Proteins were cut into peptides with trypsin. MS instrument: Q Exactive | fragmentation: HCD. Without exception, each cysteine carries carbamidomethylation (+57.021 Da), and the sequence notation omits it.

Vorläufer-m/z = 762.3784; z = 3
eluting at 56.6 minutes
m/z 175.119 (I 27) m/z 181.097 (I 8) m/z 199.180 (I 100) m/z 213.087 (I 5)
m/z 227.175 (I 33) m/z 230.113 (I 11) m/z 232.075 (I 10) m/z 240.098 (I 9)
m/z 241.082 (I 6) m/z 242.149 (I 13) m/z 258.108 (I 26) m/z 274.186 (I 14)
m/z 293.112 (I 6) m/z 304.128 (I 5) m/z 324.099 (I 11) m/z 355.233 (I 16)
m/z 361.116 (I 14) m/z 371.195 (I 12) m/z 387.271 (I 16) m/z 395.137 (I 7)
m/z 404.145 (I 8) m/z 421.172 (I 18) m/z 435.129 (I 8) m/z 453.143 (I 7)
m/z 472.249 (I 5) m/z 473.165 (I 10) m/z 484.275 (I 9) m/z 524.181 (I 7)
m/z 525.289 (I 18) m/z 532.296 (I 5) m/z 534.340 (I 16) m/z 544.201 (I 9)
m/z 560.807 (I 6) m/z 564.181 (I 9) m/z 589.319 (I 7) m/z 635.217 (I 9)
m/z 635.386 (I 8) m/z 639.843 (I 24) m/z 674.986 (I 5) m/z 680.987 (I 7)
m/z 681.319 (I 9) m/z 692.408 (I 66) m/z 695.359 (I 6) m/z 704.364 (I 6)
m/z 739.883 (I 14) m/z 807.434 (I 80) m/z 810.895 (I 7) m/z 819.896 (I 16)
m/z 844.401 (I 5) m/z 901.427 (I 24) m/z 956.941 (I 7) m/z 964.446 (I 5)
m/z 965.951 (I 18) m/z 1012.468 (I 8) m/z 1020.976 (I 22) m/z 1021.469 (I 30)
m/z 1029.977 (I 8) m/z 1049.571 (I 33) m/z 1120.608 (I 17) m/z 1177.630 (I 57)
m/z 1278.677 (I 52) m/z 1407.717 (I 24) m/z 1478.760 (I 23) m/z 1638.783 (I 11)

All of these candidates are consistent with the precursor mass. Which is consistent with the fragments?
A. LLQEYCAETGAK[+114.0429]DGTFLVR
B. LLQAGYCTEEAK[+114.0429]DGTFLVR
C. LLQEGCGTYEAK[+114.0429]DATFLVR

A (LLQEYCAETGAK[+114.0429]DGTFLVR).

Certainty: 99%
Peak identities: 175.119 is y1 | 199.180 is a2 | 227.175 is b2 | 230.113 is internal-TGA | 232.075 is internal-CA | 240.098 is internal-QE-H2O | 242.149 is internal-LQ | 258.108 is internal-QE | 274.186 is y2 | 293.112 is internal-EY | 324.099 is internal-YC | 355.233 is b3 | 361.116 is internal-CAE | 387.271 is y3 | 395.137 is internal-YCA | 421.172 is internal-QEY | 435.129 is internal-EYC-H2O | 453.143 is internal-EYC | 472.249 is internal-TGAK[+114.0429] | 484.275 is b4 | 524.181 is internal-EYCA | 525.289 is y8++ | 534.340 is y4 | 560.807 is y9++ | 589.319 is y10++ | 635.386 is y5 | 639.843 is y11++ | 692.408 is y6 | 695.359 is y12-H2O++ | 704.364 is y12++ | 739.883 is y13++ | 807.434 is y7 | 810.895 is y14-H2O++ | 819.896 is y14++ | 901.427 is y15++ | 956.941 is y16-H2O++ | 965.951 is y16++ | 1020.976 is y17-H2O++ | 1021.469 is y17-NH3++ | 1029.977 is y17++ | 1049.571 is y8 | 1120.608 is y9 | 1177.630 is y10 | 1278.677 is y11 | 1407.717 is y12 | 1478.760 is y13 | 1638.783 is y14